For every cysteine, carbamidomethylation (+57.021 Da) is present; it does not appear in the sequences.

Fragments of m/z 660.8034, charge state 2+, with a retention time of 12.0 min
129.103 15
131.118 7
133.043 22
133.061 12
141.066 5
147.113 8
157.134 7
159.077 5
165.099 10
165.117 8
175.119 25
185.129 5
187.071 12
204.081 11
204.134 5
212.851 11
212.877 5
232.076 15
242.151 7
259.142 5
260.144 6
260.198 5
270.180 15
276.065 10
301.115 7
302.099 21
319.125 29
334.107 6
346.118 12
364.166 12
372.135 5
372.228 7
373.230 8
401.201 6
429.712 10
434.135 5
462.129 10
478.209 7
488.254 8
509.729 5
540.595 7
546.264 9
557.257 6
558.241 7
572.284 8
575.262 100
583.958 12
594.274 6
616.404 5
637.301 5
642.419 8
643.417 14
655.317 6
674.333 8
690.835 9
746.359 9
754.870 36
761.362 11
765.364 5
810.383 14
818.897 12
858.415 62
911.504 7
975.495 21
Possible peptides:
#1 CANPLQQQM[+15.9949]SK (prob. 90%)
Modifications: oxidation on M9
Chemical formula: C52H89N17O19S2
Monoisotopic mass: 1319.5962 Da
Explained intensity: 17%
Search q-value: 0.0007
Organism: Danio rerio
Order taken from the database: C1-A2, P4-L5, Q7-S10
Annotated peaks: 147.113 y1, 637.301 y5, 765.364 y6, 975.495 y8, 488.254 y8 2+, 232.076 b2, 346.118 b3, 129.103 y1-H2O, 911.504 y8-CH4SO, 572.284 y10-NH3 2+, 133.043 a1, 204.081 a2

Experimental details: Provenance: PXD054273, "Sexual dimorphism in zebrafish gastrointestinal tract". This one is from Danio rerio. Sample details: material: gastrointestinal tract. The digest was prepared with trypsin. MS2 spectra: HCD, acquired on Q Exactive HF.